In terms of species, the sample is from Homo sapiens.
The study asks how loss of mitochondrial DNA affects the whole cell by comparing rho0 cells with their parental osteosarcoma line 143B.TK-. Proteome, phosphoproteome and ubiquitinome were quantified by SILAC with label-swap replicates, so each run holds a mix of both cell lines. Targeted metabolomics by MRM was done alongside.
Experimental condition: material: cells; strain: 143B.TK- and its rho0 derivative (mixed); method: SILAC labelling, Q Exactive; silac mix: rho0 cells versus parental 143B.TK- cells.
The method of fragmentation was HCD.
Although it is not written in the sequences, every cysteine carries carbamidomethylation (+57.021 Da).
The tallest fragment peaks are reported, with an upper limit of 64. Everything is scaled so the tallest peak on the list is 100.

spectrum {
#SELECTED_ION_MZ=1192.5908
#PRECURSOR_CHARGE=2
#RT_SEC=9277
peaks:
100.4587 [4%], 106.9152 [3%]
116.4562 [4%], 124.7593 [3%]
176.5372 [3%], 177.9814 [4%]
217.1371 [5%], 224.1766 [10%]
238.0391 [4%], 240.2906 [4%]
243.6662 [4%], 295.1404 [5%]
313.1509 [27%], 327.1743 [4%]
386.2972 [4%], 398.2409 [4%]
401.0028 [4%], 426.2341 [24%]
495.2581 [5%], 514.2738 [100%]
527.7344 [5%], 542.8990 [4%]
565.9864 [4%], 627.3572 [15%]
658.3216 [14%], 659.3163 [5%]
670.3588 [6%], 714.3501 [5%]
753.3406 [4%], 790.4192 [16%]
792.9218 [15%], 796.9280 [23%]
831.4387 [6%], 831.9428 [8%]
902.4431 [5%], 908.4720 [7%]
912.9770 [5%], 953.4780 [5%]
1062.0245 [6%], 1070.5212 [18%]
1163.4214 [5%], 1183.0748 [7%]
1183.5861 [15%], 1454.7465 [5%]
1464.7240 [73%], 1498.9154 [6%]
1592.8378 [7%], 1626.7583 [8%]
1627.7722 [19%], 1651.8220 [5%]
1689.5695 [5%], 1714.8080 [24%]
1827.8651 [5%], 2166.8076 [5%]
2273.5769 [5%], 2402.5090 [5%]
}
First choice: MIPSQISYPASQGAYYIPGQGR
Probability correct: 90%
Modified residues: none
Precursor error: +1.7 ppm
Protein's organism: Homo sapiens
Neutral mass: 2383.167 Da
Matched peaks: {"514.2738": "y5", "1464.7240": "y14", "313.1509": "internal PSQ", "1714.8080": "y16", "426.2341": "internal IPSQ", "1627.7722": "y15", "1070.5212": "y20 2+", "790.4192": "y7", "1183.5861": "precursor-H2O 2+", "627.3572": "y6", "670.3588": "b6", "1062.0245": "y20-NH3 2+", "953.4780": "y8", "217.1371": "a2", "902.4431": "b8-H2O", "295.1404": "internal PSQ-H2O"}